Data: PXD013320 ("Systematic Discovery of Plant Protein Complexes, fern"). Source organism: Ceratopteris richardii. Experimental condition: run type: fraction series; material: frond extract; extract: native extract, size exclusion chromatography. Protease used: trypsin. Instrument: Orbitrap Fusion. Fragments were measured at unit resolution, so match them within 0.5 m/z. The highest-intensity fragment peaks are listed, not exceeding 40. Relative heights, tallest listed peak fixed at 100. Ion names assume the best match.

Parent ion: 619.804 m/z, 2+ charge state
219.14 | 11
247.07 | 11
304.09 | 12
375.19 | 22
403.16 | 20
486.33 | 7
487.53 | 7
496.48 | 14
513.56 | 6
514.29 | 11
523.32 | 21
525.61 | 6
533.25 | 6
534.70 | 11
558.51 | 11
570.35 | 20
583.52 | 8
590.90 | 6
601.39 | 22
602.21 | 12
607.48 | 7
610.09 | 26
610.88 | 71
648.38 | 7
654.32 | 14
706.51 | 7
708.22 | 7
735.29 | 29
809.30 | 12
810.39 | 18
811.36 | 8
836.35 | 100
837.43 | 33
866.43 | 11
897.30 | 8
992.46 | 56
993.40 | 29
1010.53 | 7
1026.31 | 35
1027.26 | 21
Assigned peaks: 533.25 [y5], 648.38 [y6], 735.29 [y7], 836.35 [y8], 992.46 [y10], 570.35 [y11^2], 247.07 [b2], 304.09 [b3], 403.16 [b4], 486.33 [b5-H2O], 219.14 [a2], 375.19 [a4], 610.88 [prec-H2O^2], 837.43 [y8 M+1]
Assignment: VFGVTSDGETAR [firm]
Mods: none
Chemical formula: C52H83N15O20
Matched intensity: 54%
Backbone bonds with an ion: 7 of 11
Protein match: Guanosine nucleotide diphosphate dissociation inhibitor (KP509_05G086400, A0A8T2UNJ2)
Species: Ceratopteris richardii